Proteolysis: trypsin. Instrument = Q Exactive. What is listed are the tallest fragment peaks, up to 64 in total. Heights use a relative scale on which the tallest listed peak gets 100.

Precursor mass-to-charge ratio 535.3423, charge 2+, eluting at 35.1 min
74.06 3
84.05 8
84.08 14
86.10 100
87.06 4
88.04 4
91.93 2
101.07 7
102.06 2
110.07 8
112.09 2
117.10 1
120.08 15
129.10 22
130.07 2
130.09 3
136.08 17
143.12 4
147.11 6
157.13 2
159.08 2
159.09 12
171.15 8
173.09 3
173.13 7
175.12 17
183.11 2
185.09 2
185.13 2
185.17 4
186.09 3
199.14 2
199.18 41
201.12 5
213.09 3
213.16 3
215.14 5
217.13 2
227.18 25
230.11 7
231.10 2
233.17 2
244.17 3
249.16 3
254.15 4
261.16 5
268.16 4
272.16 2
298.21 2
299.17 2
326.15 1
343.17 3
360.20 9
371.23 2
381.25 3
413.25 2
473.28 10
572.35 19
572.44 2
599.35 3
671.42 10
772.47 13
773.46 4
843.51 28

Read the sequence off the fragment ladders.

The precursor has m/z 535.3423 and charge 2+, which gives a neutral mass of 1068.670 Da.

y ladder as read from the C-terminus, with water plus a proton (19.018) as the base:
y1 175.12: +156.10 = R
y3 360.20: +185.08 = a gap consistent with A + N, or G + Q
y4 473.28: +113.08 = L/I
y5 572.35: +99.07 = V
y6 671.42: +99.07 = V
y7 772.47: +101.05 = T
y8 843.51: +71.04 = A
Going from the last y ion to the whole peptide (MH+): 226.17 = perhaps L/I + L/I

Series: b; read from: N-terminus; start: a proton (1.007):
b2 227.18: +226.17 = perhaps L/I + L/I
b3 298.21: +71.03 = A

What the steps support is [gap 226.17]ATVVL[gap 185.08]R; they leave the rest open. Any L could be I.

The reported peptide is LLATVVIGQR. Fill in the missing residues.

226.17 = LL (calculated 226.168)
185.08 = GQ (calculated 185.080)
Its calculated mass is 1068.666 Da, and the precursor gives 1068.670.

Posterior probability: 0.99
Marked peaks: 74.06 = immonium T, 84.05 = immonium Q-NH3, 86.10 = immonium L/I, 101.07 = immonium Q, 112.09 = immonium R-NH3, 157.13 = internal LA-CO, 171.15 = internal VV-CO, 173.09 = internal AT, 173.13 = internal TV-CO, 175.12 = y1+, 183.11 = internal TV-H2O, 185.13 = internal LA, 185.17 = internal VI-CO, 186.09 = internal GQ, 199.14 = internal VV, 199.18 = a2+, 201.12 = internal TV, 213.16 = internal VI, 227.18 = b2+, 254.15 = internal ATV-H2O, 272.16 = internal ATV, 298.21 = b3+, 299.17 = internal IGQ, 343.17 = y3-NH3+, 360.20 = y3+, 371.23 = internal ATVV, 381.25 = b4-H2O+, 413.25 = y8-H2O++, 473.28 = y4+, 572.35 = y5+, 671.42 = y6+, 772.47 = y7+, 843.51 = y8+